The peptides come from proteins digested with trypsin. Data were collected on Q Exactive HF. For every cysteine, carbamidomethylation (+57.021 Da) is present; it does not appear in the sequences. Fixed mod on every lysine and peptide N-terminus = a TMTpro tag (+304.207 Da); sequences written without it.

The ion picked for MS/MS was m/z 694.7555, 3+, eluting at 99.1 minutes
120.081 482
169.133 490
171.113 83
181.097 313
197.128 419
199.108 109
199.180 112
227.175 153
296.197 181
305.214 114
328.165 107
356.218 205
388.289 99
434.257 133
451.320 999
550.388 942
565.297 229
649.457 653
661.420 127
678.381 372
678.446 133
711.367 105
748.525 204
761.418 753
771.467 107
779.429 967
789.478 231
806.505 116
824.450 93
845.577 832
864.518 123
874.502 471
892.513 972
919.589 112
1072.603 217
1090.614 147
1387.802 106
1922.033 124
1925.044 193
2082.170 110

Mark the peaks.
451.320: y1 | 892.513: b5 | 779.429: b4 | 550.388: y2 | 845.577: y5 | 761.418: b4-H2O | 649.457: y3 | 169.133: int(PV-CO) | 120.081: immonium F | 874.502: b5-H2O | 197.128: int(PV) | 678.381: b3 | 181.097: int(PT-H2O) | 565.297: b2 | 1072.603: b7-H2O | 748.525: y4 | 296.197: int(PVV) | 1090.614: b7 | 434.257: b1 | 864.518: a5 | 305.214: whole tag | 199.108: int(PT) | 171.113: int(PT-CO)

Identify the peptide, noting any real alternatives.
* EMLTLPTFPVVVK | 99%

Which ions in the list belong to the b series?
b1, b2, b3, b4, b5 and b7.

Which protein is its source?
Synapsin-2 (Syn2, Q63537), residues 258 to 270.